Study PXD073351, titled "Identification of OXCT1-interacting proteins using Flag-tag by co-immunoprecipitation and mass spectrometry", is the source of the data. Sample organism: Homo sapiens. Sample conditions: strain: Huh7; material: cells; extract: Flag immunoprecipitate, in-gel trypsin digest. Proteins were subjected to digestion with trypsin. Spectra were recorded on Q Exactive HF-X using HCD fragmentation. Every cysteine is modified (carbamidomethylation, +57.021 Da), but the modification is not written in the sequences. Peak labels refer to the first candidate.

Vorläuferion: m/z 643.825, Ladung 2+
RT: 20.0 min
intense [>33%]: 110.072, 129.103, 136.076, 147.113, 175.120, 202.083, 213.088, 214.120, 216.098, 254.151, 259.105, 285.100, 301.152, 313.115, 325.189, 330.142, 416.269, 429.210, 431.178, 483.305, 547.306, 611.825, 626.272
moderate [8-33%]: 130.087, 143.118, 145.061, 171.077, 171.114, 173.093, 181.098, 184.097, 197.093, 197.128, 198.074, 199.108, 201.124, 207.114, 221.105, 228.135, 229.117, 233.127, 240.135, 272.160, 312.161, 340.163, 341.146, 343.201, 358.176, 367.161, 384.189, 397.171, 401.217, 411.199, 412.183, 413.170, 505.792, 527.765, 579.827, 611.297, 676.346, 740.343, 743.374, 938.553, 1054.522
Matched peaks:
  175.120 y1
  110.072 imm. H
  547.306 y4
  611.825 precursor-CH4SO^2
  483.305 y4-CH4SO
  285.100 b2
  743.374 y6-H2O
  221.105 b2-CH4SO
  740.343 b6
  676.346 b6-CH4SO
Peptide call: HM[+15.9949]LQVDPM[+15.9949]KR
Posterior probability: 0.90
Molecular formula: C53H91N17O16S2
Calculated mass: 1285.6271 Da
Intensity explained: 20%
Bond coverage: 3 of 9
Source protein: 5'-AMP-activated protein kinase catalytic subunit alpha-1 (PRKAA1, Q13131)
Species: Homo sapiens
Measured neutral mass: 1285.635 Da